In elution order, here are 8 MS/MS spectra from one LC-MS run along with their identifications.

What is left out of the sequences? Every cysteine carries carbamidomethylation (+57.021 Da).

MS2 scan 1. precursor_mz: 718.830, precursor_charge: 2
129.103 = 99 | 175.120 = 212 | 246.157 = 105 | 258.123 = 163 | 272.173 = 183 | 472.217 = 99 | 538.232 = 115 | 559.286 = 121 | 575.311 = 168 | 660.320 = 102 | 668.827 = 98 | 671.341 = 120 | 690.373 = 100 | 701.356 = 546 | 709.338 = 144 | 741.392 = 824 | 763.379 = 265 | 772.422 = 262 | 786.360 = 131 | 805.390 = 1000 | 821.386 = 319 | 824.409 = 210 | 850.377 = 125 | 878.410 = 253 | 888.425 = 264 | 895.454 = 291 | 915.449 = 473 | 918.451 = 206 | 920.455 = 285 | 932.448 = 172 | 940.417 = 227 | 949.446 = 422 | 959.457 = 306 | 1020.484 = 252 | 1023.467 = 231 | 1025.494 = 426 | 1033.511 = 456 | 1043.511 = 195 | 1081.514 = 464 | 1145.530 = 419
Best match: NLGEAM(+15.99)PGLTM(+15.99)DR 90%
Chemical formula: C57H97N17O22S2 | Species: Toxoplasma gondii
Fragment ions:
129.103 = 99 ? | 175.120 = 212 y1 | 246.157 = 105 ? | 258.123 = 163 ? | 272.173 = 183 ? | 472.217 = 99 ? | 538.232 = 115 y4 | 559.286 = 121 ? | 575.311 = 168 ? | 660.320 = 102 ? | 668.827 = 98 ? | 671.341 = 120 ? | 690.373 = 100 ? | 701.356 = 546 ? | 709.338 = 144 ? | 741.392 = 824 y7-CH4SO | 763.379 = 265 ? | 772.422 = 262 ? | 786.360 = 131 b8 | 805.390 = 1000 y7 | 821.386 = 319 ? | 824.409 = 210 ? | 850.377 = 125 ? | 878.410 = 253 ? | 888.425 = 264 y8-CH4SO | 895.454 = 291 ? | 915.449 = 473 ? | 918.451 = 206 ? | 920.455 = 285 ? | 932.448 = 172 ? | 940.417 = 227 ? | 949.446 = 422 ? | 959.457 = 306 ? | 1020.484 = 252 ? | 1023.467 = 231 y9 | 1025.494 = 426 ? | 1033.511 = 456 ? | 1043.511 = 195 ? | 1081.514 = 464 ? | 1145.530 = 419 y11-CH4SO

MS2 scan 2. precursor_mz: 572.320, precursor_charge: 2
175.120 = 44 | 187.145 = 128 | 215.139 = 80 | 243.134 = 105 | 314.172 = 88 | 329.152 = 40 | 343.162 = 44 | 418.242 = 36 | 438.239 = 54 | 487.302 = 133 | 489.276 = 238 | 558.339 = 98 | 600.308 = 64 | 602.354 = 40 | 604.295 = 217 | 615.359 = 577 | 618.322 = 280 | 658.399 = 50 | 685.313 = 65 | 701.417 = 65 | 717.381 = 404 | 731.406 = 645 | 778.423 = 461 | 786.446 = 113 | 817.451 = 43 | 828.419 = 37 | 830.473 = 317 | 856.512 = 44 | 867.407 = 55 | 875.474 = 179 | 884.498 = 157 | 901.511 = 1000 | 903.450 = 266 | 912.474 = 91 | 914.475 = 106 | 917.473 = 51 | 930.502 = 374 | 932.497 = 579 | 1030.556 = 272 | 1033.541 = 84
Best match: IEAVIEAGVSR 90%
Chemical formula: C49H86N14O17 | Species: Toxoplasma gondii
Fragment ions:
175.120 = 44 y1 | 187.145 = 128 ? | 215.139 = 80 a2 | 243.134 = 105 b2 | 314.172 = 88 b3 | 329.152 = 40 ? | 343.162 = 44 ? | 418.242 = 36 y4 | 438.239 = 54 ? | 487.302 = 133 ? | 489.276 = 238 y5 | 558.339 = 98 ? | 600.308 = 64 y6-H2O | 602.354 = 40 ? | 604.295 = 217 ? | 615.359 = 577 ? | 618.322 = 280 y6 | 658.399 = 50 ? | 685.313 = 65 ? | 701.417 = 65 ? | 717.381 = 404 ? | 731.406 = 645 y7 | 778.423 = 461 ? | 786.446 = 113 ? | 817.451 = 43 ? | 828.419 = 37 ? | 830.473 = 317 y8 | 856.512 = 44 ? | 867.407 = 55 ? | 875.474 = 179 ? | 884.498 = 157 ? | 901.511 = 1000 y9 | 903.450 = 266 ? | 912.474 = 91 ? | 914.475 = 106 ? | 917.473 = 51 ? | 930.502 = 374 ? | 932.497 = 579 ? | 1030.556 = 272 y10 | 1033.541 = 84 ?

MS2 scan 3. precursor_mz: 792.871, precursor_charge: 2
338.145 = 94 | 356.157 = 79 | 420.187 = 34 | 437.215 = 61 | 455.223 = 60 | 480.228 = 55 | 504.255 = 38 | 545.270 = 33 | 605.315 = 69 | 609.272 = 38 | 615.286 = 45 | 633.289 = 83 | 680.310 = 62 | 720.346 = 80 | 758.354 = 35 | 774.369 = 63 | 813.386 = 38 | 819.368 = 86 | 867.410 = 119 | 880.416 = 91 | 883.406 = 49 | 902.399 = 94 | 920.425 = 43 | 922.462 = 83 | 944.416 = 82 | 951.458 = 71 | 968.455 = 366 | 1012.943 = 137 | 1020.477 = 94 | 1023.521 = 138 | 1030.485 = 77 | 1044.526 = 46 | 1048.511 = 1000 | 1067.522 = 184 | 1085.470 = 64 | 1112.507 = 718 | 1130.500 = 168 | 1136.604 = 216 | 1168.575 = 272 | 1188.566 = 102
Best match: GNTTVPATYAEWM(+15.99)K 90%
Chemical formula: C70H105N17O23S | Species: Toxoplasma gondii
Fragment ions:
338.145 = 94 ? | 356.157 = 79 b4-H2O | 420.187 = 34 ? | 437.215 = 61 ? | 455.223 = 60 b5-H2O | 480.228 = 55 y3 | 504.255 = 38 ? | 545.270 = 33 y4-CH4SO | 605.315 = 69 ? | 609.272 = 38 y4 | 615.286 = 45 ? | 633.289 = 83 internal-PATYAE | 680.310 = 62 y5 | 720.346 = 80 ? | 758.354 = 35 ? | 774.369 = 63 ? | 813.386 = 38 ? | 819.368 = 86 ? | 867.410 = 119 ? | 880.416 = 91 y7-CH4SO | 883.406 = 49 ? | 902.399 = 94 ? | 920.425 = 43 ? | 922.462 = 83 ? | 944.416 = 82 y7 | 951.458 = 71 y8-CH4SO | 968.455 = 366 ? | 1012.943 = 137 ? | 1020.477 = 94 ? | 1023.521 = 138 ? | 1030.485 = 77 ? | 1044.526 = 46 ? | 1048.511 = 1000 y9-CH4SO | 1067.522 = 184 ? | 1085.470 = 64 ? | 1112.507 = 718 y9 | 1130.500 = 168 ? | 1136.604 = 216 ? | 1168.575 = 272 ? | 1188.566 = 102 ?
Another precursor seems to contribute: GEVQTVTFDTEEVK, 2+, precursor 791.39. Ions: 605.315: y5, 720.346: y6, 867.410: y7, 968.455: y8, 1067.522: y9, 1168.575: y10

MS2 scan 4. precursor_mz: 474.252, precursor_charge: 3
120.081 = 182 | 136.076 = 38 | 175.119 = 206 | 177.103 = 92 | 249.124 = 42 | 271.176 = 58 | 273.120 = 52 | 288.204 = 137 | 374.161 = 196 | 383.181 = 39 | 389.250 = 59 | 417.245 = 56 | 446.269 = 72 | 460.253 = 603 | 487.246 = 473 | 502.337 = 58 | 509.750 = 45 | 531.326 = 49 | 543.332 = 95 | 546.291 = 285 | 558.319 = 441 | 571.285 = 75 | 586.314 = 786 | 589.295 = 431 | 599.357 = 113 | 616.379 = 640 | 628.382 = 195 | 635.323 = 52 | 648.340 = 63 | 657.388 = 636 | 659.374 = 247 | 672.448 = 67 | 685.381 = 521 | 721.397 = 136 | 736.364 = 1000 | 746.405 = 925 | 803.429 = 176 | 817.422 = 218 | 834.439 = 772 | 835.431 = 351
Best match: RGCLVVFEGIDR 99%
Chemical formula: C61H101N19O18S | Species: Toxoplasma gondii
Fragment ions:
120.081 = 182 immonium F | 136.076 = 38 ? | 175.119 = 206 y1 | 177.103 = 92 ? | 249.124 = 42 ? | 271.176 = 58 ? | 273.120 = 52 y2-NH3 | 288.204 = 137 ? | 374.161 = 196 b3 | 383.181 = 39 ? | 389.250 = 59 ? | 417.245 = 56 ? | 446.269 = 72 ? | 460.253 = 603 y4 | 487.246 = 473 b4 | 502.337 = 58 ? | 509.750 = 45 ? | 531.326 = 49 ? | 543.332 = 95 ? | 546.291 = 285 ? | 558.319 = 441 a5 | 571.285 = 75 y5-H2O | 586.314 = 786 b5 | 589.295 = 431 y5 | 599.357 = 113 ? | 616.379 = 640 ? | 628.382 = 195 ? | 635.323 = 52 ? | 648.340 = 63 ? | 657.388 = 636 a6 | 659.374 = 247 ? | 672.448 = 67 ? | 685.381 = 521 b6 | 721.397 = 136 ? | 736.364 = 1000 y6 | 746.405 = 925 ? | 803.429 = 176 ? | 817.422 = 218 y7-H2O | 834.439 = 772 ? | 835.431 = 351 y7

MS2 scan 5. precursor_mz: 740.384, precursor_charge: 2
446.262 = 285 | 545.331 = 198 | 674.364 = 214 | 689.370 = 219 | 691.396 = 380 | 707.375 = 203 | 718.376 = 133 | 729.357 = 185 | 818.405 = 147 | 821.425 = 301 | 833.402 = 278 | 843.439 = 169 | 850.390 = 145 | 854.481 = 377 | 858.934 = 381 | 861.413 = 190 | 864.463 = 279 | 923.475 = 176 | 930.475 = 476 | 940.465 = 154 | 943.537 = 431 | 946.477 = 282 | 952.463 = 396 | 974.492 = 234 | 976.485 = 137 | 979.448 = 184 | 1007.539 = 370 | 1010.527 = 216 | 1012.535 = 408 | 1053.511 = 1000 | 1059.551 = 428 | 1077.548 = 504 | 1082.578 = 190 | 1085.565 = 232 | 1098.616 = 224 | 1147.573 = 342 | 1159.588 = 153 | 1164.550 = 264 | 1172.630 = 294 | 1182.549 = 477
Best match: LAIETMNGFEVAGK 90%
Chemical formula: C65H106N16O21S | Species: Toxoplasma gondii
Fragment ions:
446.262 = 285 ? | 545.331 = 198 ? | 674.364 = 214 ? | 689.370 = 219 y7-H2O | 691.396 = 380 ? | 707.375 = 203 y7 | 718.376 = 133 ? | 729.357 = 185 ? | 818.405 = 147 ? | 821.425 = 301 y8 | 833.402 = 278 ? | 843.439 = 169 ? | 850.390 = 145 ? | 854.481 = 377 ? | 858.934 = 381 ? | 861.413 = 190 ? | 864.463 = 279 ? | 923.475 = 176 ? | 930.475 = 476 ? | 940.465 = 154 ? | 943.537 = 431 ? | 946.477 = 282 ? | 952.463 = 396 y9 | 974.492 = 234 ? | 976.485 = 137 ? | 979.448 = 184 ? | 1007.539 = 370 ? | 1010.527 = 216 ? | 1012.535 = 408 ? | 1053.511 = 1000 y10 | 1059.551 = 428 ? | 1077.548 = 504 ? | 1082.578 = 190 ? | 1085.565 = 232 ? | 1098.616 = 224 ? | 1147.573 = 342 ? | 1159.588 = 153 ? | 1164.550 = 264 y11-H2O | 1172.630 = 294 ? | 1182.549 = 477 y11

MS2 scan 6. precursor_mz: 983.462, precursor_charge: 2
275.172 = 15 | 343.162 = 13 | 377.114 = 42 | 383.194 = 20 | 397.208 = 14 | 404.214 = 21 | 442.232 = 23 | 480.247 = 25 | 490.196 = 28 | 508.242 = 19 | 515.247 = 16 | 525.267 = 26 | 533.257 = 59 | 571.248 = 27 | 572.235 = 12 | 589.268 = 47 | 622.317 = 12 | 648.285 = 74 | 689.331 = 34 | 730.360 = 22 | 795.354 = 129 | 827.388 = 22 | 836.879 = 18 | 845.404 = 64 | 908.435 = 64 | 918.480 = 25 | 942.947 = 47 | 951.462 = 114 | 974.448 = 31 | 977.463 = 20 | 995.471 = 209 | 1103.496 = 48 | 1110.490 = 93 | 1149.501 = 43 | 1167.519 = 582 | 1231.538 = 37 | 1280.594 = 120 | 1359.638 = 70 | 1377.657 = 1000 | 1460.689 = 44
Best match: VLDNM(+15.99)PIGDSLFDEEGAK 99%
Chemical formula: C84H132N20O32S | Species: Toxoplasma gondii
Fragment ions:
275.172 = 15 y3 | 343.162 = 13 internal-LDN | 377.114 = 42 internal-DNM(+15.99) | 383.194 = 20 internal-PIGD | 397.208 = 14 ? | 404.214 = 21 y4 | 442.232 = 23 b4 | 480.247 = 25 ? | 490.196 = 28 internal-LDNM(+15.99) | 508.242 = 19 ? | 515.247 = 16 y5-H2O | 525.267 = 26 b5-CH4SO | 533.257 = 59 y5 | 571.248 = 27 ? | 572.235 = 12 b5-NH3 | 589.268 = 47 b5 | 622.317 = 12 b6-CH4SO | 648.285 = 74 y6 | 689.331 = 34 y13²⁺ | 730.360 = 22 ? | 795.354 = 129 y7 | 827.388 = 22 ? | 836.879 = 18 ? | 845.404 = 64 ? | 908.435 = 64 y8 | 918.480 = 25 ? | 942.947 = 47 ? | 951.462 = 114 precursor-CH4SO²⁺ | 974.448 = 31 precursor-H2O²⁺ | 977.463 = 20 y9-H2O | 995.471 = 209 y9 | 1103.496 = 48 ? | 1110.490 = 93 y10 | 1149.501 = 43 y11-H2O | 1167.519 = 582 y11 | 1231.538 = 37 ? | 1280.594 = 120 y12 | 1359.638 = 70 y13-H2O | 1377.657 = 1000 y13 | 1460.689 = 44 y14-CH4SO

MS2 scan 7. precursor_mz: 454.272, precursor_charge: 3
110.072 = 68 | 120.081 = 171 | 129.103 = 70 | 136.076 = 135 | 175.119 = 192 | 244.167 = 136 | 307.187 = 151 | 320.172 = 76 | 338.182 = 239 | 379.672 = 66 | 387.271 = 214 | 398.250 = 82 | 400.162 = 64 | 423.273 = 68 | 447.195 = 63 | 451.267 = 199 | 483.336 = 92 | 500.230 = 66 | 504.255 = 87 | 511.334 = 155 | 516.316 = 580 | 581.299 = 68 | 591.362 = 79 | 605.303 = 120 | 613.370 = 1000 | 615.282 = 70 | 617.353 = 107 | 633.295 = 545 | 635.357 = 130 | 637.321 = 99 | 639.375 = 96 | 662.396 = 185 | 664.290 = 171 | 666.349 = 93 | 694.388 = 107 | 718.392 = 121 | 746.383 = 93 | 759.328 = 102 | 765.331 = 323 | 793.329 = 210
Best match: ISHLPSLPEIVR 99%
Chemical formula: C62H105N17O17 | Species: Toxoplasma gondii
Fragment ions:
110.072 = 68 immonium H | 120.081 = 171 ? | 129.103 = 70 ? | 136.076 = 135 ? | 175.119 = 192 y1 | 244.167 = 136 ? | 307.187 = 151 y5²⁺ | 320.172 = 76 b3-H2O | 338.182 = 239 b3 | 379.672 = 66 ? | 387.271 = 214 y3 | 398.250 = 82 ? | 400.162 = 64 ? | 423.273 = 68 a4 | 447.195 = 63 ? | 451.267 = 199 b4 | 483.336 = 92 ? | 500.230 = 66 ? | 504.255 = 87 ? | 511.334 = 155 ? | 516.316 = 580 y4 | 581.299 = 68 ? | 591.362 = 79 ? | 605.303 = 120 ? | 613.370 = 1000 y5 | 615.282 = 70 ? | 617.353 = 107 ? | 633.295 = 545 ? | 635.357 = 130 b6 | 637.321 = 99 ? | 639.375 = 96 ? | 662.396 = 185 ? | 664.290 = 171 ? | 666.349 = 93 ? | 694.388 = 107 ? | 718.392 = 121 ? | 746.383 = 93 ? | 759.328 = 102 ? | 765.331 = 323 ? | 793.329 = 210 ?

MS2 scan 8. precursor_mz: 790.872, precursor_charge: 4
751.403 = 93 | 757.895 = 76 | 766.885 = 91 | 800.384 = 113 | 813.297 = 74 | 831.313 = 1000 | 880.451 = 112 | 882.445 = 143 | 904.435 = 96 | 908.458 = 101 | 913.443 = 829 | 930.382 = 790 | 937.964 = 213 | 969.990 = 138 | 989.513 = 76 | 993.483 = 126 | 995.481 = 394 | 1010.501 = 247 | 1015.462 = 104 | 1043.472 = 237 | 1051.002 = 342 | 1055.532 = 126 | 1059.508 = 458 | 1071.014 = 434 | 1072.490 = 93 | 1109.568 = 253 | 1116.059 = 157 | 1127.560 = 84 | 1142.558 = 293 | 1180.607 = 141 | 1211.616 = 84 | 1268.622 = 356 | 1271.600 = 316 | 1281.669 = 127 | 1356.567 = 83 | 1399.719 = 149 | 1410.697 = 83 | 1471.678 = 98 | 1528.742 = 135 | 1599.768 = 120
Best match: ERGEEDDVIQDDQVEEREEDLLLMQK 90%
Chemical formula: C129H210N36O54S | Species: Toxoplasma gondii
Fragment ions:
751.403 = 93 ? | 757.895 = 76 ? | 766.885 = 91 y12²⁺ | 800.384 = 113 ? | 813.297 = 74 b7-H2O | 831.313 = 1000 b7 | 880.451 = 112 y14²⁺ | 882.445 = 143 ? | 904.435 = 96 ? | 908.458 = 101 ? | 913.443 = 829 ? | 930.382 = 790 b8 | 937.964 = 213 y15²⁺ | 969.990 = 138 ? | 989.513 = 76 ? | 993.483 = 126 ? | 995.481 = 394 y16²⁺ | 1010.501 = 247 ? | 1015.462 = 104 ? | 1043.472 = 237 b9 | 1051.002 = 342 y17-NH3²⁺ | 1055.532 = 126 ? | 1059.508 = 458 y17²⁺ | 1071.014 = 434 ? | 1072.490 = 93 ? | 1109.568 = 253 ? | 1116.059 = 157 y18²⁺ | 1127.560 = 84 ? | 1142.558 = 293 ? | 1180.607 = 141 ? | 1211.616 = 84 ? | 1268.622 = 356 ? | 1271.600 = 316 y21-H2O²⁺ | 1281.669 = 127 ? | 1356.567 = 83 ? | 1399.719 = 149 ? | 1410.697 = 83 ? | 1471.678 = 98 ? | 1528.742 = 135 ? | 1599.768 = 120 ?
Another precursor seems to contribute: VAETAVQMFITQDK, 2+, precursor 790.91. Ions: 751.403: y6, 882.445: y7, 1010.501: y8, 1109.568: y9, 1180.607: y10, 1410.697: y12

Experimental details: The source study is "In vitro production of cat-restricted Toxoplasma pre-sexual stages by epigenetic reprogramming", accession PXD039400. Species in the dataset: Homo sapiens and Toxoplasma gondii RH. Infected human fibroblasts were lysed in cell lysis buffer. Proteins were stacked on a NuPAGE gel and digested in-gel with trypsin. NanoLC-MS/MS used a 200 cm µPAC column, a 360-min gradient and a Q Exactive HF. The sample: strain: RH AP2XII-1 mAID / AP2XI-2 mAID; material: infected human foreskin fibroblast cells; genotype: AP2XII-1 and AP2XI-2 conditional double knockdown (auxin-inducible degron); treatment: indole-3-acetic acid (AP2 depletion); time: 48 h; medium: DMEM with 10% fetal bovine serum. The proteins had been digested by trypsin. Instrument used: Q Exactive HF.